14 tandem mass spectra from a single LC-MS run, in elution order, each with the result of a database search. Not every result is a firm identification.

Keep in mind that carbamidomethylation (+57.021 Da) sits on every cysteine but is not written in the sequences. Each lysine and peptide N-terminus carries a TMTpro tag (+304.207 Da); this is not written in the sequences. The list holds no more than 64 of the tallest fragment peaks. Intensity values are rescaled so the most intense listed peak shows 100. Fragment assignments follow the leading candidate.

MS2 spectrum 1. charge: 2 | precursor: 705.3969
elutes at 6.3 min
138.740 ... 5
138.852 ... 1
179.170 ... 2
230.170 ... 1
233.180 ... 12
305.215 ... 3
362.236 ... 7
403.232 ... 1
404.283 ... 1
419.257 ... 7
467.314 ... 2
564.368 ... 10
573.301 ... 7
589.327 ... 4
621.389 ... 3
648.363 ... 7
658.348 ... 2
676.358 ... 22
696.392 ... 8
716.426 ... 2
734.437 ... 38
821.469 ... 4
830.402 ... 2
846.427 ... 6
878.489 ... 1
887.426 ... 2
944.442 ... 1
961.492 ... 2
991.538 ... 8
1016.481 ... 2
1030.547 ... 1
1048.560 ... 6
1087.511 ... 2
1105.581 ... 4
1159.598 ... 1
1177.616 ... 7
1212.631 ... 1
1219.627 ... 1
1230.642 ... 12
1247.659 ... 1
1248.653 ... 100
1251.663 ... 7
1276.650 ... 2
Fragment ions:
564.368	y2+
621.389	y3+
734.437	y4+
821.469	y5+
878.489	y6+
991.538	y7+
1048.560	y8+
362.236	b1+
419.257	b2+
589.327	b4+
676.358	b5+
846.427	b7+
716.426	y4-H2O+
1030.547	y8-H2O+
658.348	b5-H2O+
648.363	a5+
696.392	precursor-H2O++
305.215	whole tag
Peptide: GGP[Oxidation]GSP[Oxidation]GP[Oxidation]K (prob. 90%)
Matched intensity: 43%; Bond coverage: 7 of 8

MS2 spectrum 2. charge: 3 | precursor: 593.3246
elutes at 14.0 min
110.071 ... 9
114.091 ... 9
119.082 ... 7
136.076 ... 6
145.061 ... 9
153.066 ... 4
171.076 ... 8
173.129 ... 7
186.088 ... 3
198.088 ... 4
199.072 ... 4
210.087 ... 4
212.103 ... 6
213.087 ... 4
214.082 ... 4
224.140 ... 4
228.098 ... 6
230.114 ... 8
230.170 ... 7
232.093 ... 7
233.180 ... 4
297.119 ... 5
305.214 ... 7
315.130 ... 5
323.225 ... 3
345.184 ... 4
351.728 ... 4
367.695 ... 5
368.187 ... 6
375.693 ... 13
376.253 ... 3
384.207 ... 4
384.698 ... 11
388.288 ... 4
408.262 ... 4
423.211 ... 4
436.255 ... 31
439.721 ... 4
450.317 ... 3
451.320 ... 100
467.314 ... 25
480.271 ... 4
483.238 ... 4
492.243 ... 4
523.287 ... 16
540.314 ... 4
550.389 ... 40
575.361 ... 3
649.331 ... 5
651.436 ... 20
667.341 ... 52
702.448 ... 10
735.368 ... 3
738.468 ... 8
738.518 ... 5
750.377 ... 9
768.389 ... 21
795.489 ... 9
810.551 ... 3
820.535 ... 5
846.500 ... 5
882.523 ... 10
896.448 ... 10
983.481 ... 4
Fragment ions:
451.320	y1+
550.389	y2+
651.436	y3+
738.468	y4+
795.489	y5+
882.523	y6+
667.341	b3+
768.389	b4+
896.448	b5+
983.481	b6+
649.331	b3-H2O+
750.377	b4-H2O+
145.061	int. SG
212.103	int. QT-H2O
214.082	int. SGS-H2O
230.114	int. QT
232.093	int. SGS
305.214	whole tag
Peptide: M[Oxidation]SQTQSGSTVK (prob. 99%)
Matched intensity: 53%; Bond coverage: 8 of 10; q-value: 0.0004; Specificity: one end was not made by the enzyme

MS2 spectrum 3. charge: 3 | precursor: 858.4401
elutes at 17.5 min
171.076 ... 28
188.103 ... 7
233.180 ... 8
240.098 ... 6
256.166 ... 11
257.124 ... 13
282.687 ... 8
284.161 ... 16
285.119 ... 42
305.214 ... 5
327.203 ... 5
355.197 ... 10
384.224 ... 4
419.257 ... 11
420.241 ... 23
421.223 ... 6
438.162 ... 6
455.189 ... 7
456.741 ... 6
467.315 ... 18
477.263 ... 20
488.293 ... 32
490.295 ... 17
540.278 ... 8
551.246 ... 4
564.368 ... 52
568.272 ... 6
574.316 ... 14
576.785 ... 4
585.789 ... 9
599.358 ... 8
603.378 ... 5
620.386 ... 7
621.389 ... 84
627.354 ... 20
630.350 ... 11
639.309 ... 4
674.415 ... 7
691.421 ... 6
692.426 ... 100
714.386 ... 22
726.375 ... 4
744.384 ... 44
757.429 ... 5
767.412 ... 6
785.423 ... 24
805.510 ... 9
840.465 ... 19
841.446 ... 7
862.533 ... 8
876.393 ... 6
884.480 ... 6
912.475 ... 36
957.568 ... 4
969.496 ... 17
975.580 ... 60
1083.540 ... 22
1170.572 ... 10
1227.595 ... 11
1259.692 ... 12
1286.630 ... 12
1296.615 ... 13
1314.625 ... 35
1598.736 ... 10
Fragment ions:
564.368	y2+
282.687	y2++
621.389	y3+
692.426	y4+
805.510	y5+
862.533	y6+
975.580	y7+
488.293	y7++
1259.692	y10+
630.350	y10++
420.241	b1+
477.263	b2+
574.316	b3+
744.384	b5+
912.475	b7+
969.496	b8+
1083.540	b9+
1170.572	b10+
1227.595	b11+
1314.625	b12+
1598.736	b15+
603.378	y3-H2O+
674.415	y4-H2O+
726.375	b5-H2O+
1296.615	b12-H2O+
884.480	a7+
1286.630	a12+
171.076	int. P[Oxidation]G
284.161	int. P[Oxidation]GI
285.119	int. P[Oxidation]GN
355.197	int. P[Oxidation]GIA
455.189	int. P[Oxidation]GNP[Oxidation]G
568.272	int. P[Oxidation]GNP[Oxidation]GI
305.214	whole tag
Peptide: DGPP[Oxidation]GPAGNSGSP[Oxidation]GNP[Oxidation]GIAGP[Oxidation]K (prob. 75%) or none of these (prob. 25%)

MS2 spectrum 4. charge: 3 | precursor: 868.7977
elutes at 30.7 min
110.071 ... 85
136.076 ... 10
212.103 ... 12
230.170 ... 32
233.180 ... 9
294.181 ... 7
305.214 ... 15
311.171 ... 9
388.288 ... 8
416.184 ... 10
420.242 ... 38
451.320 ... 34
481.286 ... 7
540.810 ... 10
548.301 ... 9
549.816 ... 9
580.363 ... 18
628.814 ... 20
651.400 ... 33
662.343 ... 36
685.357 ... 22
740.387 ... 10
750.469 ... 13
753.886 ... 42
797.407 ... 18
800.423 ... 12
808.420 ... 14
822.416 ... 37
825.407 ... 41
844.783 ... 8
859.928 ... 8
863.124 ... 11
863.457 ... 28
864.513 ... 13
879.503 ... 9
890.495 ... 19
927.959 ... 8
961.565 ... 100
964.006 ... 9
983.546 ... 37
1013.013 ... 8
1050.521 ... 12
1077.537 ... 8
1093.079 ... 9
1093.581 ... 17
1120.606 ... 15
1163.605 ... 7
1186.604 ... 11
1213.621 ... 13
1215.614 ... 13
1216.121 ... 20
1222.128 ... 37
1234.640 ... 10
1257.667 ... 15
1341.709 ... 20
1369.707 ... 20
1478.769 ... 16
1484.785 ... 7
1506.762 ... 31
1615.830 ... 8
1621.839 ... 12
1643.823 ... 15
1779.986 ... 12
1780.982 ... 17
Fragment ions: none made
Peptide: unassigned

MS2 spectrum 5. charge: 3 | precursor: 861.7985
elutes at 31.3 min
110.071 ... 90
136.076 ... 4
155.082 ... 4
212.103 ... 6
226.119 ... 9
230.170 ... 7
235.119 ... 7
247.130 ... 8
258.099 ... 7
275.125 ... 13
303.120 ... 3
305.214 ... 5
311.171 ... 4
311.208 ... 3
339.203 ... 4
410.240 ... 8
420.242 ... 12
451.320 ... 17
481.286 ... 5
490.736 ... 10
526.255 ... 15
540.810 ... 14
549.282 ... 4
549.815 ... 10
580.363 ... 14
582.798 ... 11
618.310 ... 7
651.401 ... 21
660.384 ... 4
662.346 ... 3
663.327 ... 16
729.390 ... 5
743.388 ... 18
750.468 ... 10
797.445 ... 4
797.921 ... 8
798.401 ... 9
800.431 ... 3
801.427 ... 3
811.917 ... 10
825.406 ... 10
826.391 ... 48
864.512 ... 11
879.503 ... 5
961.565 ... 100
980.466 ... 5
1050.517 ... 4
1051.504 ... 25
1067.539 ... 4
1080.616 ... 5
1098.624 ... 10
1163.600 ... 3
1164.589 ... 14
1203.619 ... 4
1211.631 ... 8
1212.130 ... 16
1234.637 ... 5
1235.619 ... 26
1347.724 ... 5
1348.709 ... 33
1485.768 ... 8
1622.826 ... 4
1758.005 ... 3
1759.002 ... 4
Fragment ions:
451.320	y1+
580.363	y2+
651.401	y3+
750.468	y4+
864.512	y5+
961.565	y6+
481.286	y6++
1098.624	y7+
549.815	y7++
1758.005	y14+
879.503	y14++
420.242	b1+
549.282	b2+
663.327	b3+
826.391	b4+
980.466	b6+
1051.504	b7+
1164.589	b8+
1235.619	b9+
1348.709	b10+
1485.768	b11+
743.388	b11++
1622.826	b12+
811.917	b12++
1080.616	y7-H2O+
540.810	y7-H2O++
798.401	a4+
155.082	int. PG
212.103	int. PN
226.119	int. PGA
235.119	int. HP
247.130	int. HH-CO
275.125	int. HH
311.171	int. PNV
339.203	int. PGAI
410.240	int. PGAIA
110.071	immonium H
136.076	immonium Y
305.214	whole tag
1759.002	y14+ M+1
Peptide: DQ[Deamidated]NYPGAIAIHHPNVAEK (prob. 90%) or DQN[Deamidated]YPGAIAIHHPNVAEK (prob. 10%)
The doubt is over which residue is modified.
Matched intensity: 80%; Bond coverage: 16 of 17; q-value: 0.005

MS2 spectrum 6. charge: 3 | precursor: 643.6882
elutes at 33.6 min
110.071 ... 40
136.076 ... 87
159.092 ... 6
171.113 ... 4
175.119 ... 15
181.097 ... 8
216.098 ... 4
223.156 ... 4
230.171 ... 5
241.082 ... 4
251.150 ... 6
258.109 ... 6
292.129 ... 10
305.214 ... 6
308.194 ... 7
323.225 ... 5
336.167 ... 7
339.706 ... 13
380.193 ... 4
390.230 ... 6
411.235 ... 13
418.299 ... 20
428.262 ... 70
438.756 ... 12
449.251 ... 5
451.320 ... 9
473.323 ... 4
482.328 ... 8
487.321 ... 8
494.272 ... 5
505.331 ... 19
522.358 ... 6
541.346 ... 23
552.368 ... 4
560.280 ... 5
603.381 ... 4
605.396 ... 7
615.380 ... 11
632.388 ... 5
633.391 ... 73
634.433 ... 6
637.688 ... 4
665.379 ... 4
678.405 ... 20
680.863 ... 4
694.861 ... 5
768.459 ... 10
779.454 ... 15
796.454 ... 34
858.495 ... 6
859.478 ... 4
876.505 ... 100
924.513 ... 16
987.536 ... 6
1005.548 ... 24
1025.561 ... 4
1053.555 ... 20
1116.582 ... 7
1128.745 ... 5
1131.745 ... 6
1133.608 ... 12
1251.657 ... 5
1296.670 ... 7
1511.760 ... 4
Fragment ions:
175.119	y1+
428.262	y4+
541.346	y5+
678.405	y6+
339.706	y6++
779.454	y7+
390.230	y7++
876.505	y8+
438.756	y8++
1005.548	y9+
1133.608	y10+
1296.670	y11+
1511.760	y13+
418.299	b1+
505.331	b2+
633.391	b3+
796.454	b4+
924.513	b5+
1053.555	b6+
1251.657	b8+
694.861	b9++
411.235	y4-NH3+
858.495	y8-H2O+
859.478	y8-NH3+
987.536	y9-H2O+
494.272	y9-H2O++
1116.582	y10-NH3+
487.321	b2-H2O+
615.380	b3-H2O+
605.396	a3+
768.459	a4+
1025.561	a6+
637.688	precursor-H2O+++
216.098	int. SQ
223.156	int. HL-CO
251.150	int. HL
258.109	int. QE
292.129	int. QY
336.167	int. PTH
449.251	int. PTHL
110.071	immonium H
136.076	immonium Y
305.214	whole tag
Peptide: LSQYQEPTHLPGVR (prob. 75%) or none of these (prob. 25%)

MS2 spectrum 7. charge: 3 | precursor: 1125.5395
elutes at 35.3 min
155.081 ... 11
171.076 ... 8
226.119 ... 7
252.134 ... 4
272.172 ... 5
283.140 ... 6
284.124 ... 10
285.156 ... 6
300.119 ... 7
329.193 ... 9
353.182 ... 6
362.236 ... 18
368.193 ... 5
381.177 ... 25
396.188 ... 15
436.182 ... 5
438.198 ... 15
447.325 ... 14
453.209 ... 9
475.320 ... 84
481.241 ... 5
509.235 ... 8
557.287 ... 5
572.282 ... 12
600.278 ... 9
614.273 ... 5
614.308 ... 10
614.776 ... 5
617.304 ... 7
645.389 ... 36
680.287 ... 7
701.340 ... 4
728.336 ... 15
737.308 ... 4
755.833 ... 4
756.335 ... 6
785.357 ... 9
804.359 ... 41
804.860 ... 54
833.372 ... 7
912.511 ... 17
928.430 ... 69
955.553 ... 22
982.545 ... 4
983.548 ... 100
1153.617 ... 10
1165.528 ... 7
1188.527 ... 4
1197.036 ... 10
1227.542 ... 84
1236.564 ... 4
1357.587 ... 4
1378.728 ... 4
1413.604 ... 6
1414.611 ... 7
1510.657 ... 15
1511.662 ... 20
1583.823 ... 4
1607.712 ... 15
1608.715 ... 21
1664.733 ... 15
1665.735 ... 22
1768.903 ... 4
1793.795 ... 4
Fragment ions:
272.172	y2+
329.193	y3+
557.287	y5+
614.308	y6+
701.340	y7+
928.430	y10+
1227.542	y13+
614.273	y13++
1413.604	y15+
1510.657	y16+
755.833	y16++
1607.712	y17+
804.359	y17++
1664.733	y18+
362.236	b1+
475.320	b2+
645.389	b4+
912.511	b7+
983.548	b8+
1153.617	b10+
1378.728	b12+
447.325	a2+
955.553	a8+
155.081	int. GP
171.076	int. P[Oxidation]G
226.119	int. PQ
252.134	int. GPP
283.140	int. GPQ
284.124	int. PGE
300.119	int. GEP[Oxidation]
381.177	int. P[Oxidation]GPP[Oxidation]
396.188	int. P[Oxidation]GPQ
438.198	int. P[Oxidation]GPP[Oxidation]G
453.209	int. P[Oxidation]GPQG
509.235	int. P[Oxidation]GPP[Oxidation]GA
600.278	int. P[Oxidation]GPQGF
614.776	y13++ M+1
756.335	y16++ M+1
804.860	y17++ M+1
1414.611	y15+ M+1
1511.662	y16+ M+1
1608.715	y17+ M+1
1665.735	y18+ M+1
Peptide: GLP[Oxidation]GPP[Oxidation]GAP[Oxidation]GPQGFQGPPGEP[Oxidation]GEP[Oxidation]GGSGPMGPR (prob. 70%) or none of these (prob. 30%)

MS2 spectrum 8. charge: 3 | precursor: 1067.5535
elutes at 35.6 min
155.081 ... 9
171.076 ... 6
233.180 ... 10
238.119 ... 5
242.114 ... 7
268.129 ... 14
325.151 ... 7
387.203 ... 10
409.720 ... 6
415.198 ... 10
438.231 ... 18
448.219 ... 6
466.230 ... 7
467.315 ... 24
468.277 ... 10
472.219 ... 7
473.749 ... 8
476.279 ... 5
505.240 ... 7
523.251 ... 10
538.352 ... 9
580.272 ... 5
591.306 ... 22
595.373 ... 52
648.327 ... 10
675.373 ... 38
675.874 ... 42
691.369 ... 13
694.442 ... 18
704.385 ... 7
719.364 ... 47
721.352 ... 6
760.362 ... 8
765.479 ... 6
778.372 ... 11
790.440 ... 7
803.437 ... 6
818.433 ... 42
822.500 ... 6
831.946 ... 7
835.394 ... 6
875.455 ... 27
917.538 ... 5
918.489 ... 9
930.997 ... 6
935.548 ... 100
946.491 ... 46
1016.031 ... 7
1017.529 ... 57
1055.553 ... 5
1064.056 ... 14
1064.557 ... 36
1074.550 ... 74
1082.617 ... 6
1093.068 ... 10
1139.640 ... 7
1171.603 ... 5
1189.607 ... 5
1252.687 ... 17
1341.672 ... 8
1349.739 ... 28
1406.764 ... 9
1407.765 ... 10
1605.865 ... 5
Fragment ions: none made
Peptide: unassigned

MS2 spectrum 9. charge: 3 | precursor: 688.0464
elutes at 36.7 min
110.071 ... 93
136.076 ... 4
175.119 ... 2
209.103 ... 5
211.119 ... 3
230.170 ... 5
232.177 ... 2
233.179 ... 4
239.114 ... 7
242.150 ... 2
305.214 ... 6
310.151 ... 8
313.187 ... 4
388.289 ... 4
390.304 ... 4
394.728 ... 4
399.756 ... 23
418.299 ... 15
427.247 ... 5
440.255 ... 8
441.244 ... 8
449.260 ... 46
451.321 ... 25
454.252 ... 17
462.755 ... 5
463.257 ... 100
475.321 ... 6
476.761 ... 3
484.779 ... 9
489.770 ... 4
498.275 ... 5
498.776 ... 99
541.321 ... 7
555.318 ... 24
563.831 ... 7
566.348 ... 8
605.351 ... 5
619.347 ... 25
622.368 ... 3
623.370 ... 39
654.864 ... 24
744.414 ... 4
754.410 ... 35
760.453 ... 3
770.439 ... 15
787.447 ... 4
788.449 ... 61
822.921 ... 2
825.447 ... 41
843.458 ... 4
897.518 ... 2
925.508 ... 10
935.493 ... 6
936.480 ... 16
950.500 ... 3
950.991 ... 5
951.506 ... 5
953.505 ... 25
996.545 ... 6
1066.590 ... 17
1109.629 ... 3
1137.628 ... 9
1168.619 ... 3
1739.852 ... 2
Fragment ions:
451.321	y1+
566.348	y2+
623.370	y3+
754.410	y4+
825.447	y5+
953.505	y6+
1066.590	y7+
1137.628	y8+
822.921	y13++
418.299	b1+
475.321	b2+
788.449	b5+
925.508	b6+
463.257	b6++
996.545	b7+
498.776	b7++
1109.629	b8+
555.318	b8++
619.347	b9++
654.864	b10++
935.493	y6-H2O+
936.480	y6-NH3+
770.439	b5-H2O+
454.252	b6-H2O++
489.770	b7-H2O++
390.304	a1+
760.453	a5+
897.518	a6+
209.103	int. HA
211.119	int. TH-CO
239.114	int. TH
242.150	int. IQ
310.151	int. THA
313.187	int. AIQ
110.071	immonium H
305.214	whole tag
Peptide: IGPDTHAIQAMGDK (prob. 99%)
Matched intensity: 80%; Bond coverage: 11 of 13; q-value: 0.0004; Specificity: one end was not made by the enzyme

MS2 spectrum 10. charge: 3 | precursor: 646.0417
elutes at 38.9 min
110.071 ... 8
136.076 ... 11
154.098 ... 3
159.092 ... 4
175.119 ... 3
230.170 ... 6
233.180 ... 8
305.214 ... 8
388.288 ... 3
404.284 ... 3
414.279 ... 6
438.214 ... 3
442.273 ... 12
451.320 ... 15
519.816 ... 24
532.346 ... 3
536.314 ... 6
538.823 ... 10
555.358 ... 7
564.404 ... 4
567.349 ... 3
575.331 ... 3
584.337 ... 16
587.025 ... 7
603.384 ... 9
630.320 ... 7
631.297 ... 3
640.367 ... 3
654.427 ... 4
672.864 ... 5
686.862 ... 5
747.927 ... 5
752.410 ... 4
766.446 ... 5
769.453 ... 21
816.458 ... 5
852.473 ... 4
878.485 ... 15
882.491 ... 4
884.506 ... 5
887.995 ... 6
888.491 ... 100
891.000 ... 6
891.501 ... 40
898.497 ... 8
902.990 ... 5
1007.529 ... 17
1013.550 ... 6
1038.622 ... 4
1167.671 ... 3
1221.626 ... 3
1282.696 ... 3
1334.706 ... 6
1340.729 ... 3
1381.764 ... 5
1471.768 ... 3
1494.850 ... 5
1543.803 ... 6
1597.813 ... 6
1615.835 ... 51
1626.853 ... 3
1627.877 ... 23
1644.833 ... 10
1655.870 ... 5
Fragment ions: none made
Peptide: no confident match

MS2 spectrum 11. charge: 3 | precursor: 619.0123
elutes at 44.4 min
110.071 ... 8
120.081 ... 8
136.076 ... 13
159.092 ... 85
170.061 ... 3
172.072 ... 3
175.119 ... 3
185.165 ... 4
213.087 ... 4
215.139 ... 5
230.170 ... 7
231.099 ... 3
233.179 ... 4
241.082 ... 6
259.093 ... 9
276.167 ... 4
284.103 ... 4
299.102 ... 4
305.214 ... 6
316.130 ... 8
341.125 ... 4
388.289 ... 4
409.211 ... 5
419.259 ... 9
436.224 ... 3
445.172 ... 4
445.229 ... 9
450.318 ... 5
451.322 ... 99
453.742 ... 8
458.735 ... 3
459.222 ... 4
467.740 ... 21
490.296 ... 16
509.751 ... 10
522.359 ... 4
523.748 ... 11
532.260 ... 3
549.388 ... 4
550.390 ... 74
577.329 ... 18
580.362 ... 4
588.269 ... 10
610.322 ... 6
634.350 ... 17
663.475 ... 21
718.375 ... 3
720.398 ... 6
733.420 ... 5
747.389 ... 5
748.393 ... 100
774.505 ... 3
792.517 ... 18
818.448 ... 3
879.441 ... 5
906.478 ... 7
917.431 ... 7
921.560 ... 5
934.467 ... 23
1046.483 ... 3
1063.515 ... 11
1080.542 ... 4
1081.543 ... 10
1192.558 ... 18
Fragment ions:
451.322	y1+
550.390	y2+
663.475	y3+
792.517	y4+
921.560	y5+
419.259	b1+
490.296	b2+
577.329	b3+
634.350	b4+
748.393	b5+
934.467	b6+
1063.515	b7+
1192.558	b8+
774.505	y4-H2O+
1046.483	b7-NH3+
720.398	a5+
906.478	a6+
172.072	int. GN
231.099	int. EE-CO
241.082	int. EE-H2O
259.093	int. EE
316.130	int. WE
445.172	int. WEE
159.092	immonium W
305.214	whole tag
Peptide: NASGNWEELVK (prob. 99%)
Matched intensity: 71%; Bond coverage: 10 of 10; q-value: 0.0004; Specificity: one end was not made by the enzyme

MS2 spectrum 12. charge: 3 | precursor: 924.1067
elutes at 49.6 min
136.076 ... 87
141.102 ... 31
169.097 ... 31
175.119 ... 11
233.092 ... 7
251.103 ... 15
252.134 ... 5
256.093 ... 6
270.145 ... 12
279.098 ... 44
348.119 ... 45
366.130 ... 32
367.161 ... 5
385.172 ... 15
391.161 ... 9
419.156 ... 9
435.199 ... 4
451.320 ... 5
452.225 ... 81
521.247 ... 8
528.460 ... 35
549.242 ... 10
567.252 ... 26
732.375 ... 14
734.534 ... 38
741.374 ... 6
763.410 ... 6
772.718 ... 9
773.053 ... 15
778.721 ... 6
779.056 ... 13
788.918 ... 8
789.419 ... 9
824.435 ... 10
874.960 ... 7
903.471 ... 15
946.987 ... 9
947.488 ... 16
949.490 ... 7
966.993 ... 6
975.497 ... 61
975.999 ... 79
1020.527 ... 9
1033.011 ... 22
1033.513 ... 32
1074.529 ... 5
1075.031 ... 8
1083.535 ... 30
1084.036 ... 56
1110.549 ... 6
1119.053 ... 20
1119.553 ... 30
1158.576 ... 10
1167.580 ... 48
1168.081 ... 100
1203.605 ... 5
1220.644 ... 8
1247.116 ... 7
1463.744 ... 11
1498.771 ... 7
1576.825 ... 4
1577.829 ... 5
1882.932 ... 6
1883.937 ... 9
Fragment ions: none made
Peptide: no reliable match

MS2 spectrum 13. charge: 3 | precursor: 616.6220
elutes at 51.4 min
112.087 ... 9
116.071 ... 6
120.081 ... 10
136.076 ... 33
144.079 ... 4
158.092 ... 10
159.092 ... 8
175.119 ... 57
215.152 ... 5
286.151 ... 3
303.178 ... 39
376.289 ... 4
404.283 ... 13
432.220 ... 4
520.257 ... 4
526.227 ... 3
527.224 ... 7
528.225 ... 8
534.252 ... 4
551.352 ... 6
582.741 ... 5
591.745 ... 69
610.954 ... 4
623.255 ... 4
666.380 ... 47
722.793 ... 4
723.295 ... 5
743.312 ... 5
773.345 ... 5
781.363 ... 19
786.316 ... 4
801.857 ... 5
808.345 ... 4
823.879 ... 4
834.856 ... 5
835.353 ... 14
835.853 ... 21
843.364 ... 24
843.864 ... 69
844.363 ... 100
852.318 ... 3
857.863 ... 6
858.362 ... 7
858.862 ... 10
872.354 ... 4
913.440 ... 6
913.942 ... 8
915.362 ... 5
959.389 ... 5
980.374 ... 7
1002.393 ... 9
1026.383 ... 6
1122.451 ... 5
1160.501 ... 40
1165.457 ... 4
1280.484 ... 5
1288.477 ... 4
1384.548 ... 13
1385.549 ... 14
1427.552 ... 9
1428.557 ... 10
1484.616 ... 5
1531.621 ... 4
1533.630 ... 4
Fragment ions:
175.119	y1+
303.178	y3+
432.220	y4+
781.363	y6+
591.745	y9++
722.793	y11++
404.283	b1+
551.352	b2+
666.380	b3+
158.092	y1-NH3+
286.151	y3-NH3+
915.362	y7-NH3+
1002.393	y8-NH3+
1165.457	y9-NH3+
582.741	y9-H2O++
1280.484	y10-NH3+
1427.552	y11-NH3+
376.289	a1+
610.954	precursor-NH3+++
112.087	immonium R-NH3
120.081	immonium F
136.076	immonium Y
159.092	immonium W
723.295	y11++ M+1
1428.557	y11-NH3+ M+1
Peptide: VFDYSEYWEGAR, carrying a sodium ion in place of a proton (+21.982 Da) at an undetermined site (prob. 90%)

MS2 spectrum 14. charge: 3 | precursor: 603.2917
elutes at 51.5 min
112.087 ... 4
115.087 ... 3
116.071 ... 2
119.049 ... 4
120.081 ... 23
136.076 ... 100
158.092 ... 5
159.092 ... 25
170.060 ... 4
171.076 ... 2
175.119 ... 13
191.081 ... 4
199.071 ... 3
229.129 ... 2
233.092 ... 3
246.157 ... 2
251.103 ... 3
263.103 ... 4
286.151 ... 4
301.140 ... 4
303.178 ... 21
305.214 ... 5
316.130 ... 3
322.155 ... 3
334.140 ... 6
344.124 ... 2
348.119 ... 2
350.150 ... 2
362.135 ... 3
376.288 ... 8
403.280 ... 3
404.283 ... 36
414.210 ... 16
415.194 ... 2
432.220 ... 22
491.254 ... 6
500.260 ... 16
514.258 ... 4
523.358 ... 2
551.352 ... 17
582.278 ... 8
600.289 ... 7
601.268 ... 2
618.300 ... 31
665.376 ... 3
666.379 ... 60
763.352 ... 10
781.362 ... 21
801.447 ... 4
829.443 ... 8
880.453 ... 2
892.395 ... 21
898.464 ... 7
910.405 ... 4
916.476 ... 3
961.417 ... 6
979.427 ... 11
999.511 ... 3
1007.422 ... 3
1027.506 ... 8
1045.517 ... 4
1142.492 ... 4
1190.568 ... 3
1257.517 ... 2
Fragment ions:
175.119	y1+
246.157	y2+
303.178	y3+
432.220	y4+
618.300	y5+
781.362	y6+
910.405	y7+
979.427	y8+
1142.492	y9+
1257.517	y10+
404.283	b1+
551.352	b2+
666.379	b3+
829.443	b4+
898.464	b5+
1027.506	b6+
1190.568	b7+
158.092	y1-NH3+
229.129	y2-NH3+
286.151	y3-NH3+
414.210	y4-H2O+
415.194	y4-NH3+
600.289	y5-H2O+
601.268	y5-NH3+
301.140	y5-NH3++
763.352	y6-H2O+
892.395	y7-H2O+
961.417	y8-H2O+
880.453	b5-H2O+
376.288	a1+
523.358	a2+
801.447	a4+
999.511	a6+
171.076	int. S[Dehydrated]E-CO
199.071	int. S[Dehydrated]E
233.092	int. YS[Dehydrated]
263.103	int. FD
316.130	int. WE
322.155	int. YW-CO
344.124	int. YS[Dehydrated]E-H2O
348.119	int. DYS[Dehydrated]
350.150	int. YW
362.135	int. YS[Dehydrated]E
112.087	immonium R-NH3
120.081	immonium F
136.076	immonium Y
159.092	immonium W
305.214	whole tag
Peptide: VFDYS[Dehydrated]EYWEGAR (prob. 80%) or VFDYSE[Dehydrated]YWEGAR (prob. 10%)
The doubt is over which residue is modified.

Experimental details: Sample source (organism): Mus musculus. Conditions of this sample: extract: streptavidin-enriched biotinylated proteins; fraction: fraction 5. Digestion: trypsin. Frag. method: HCD.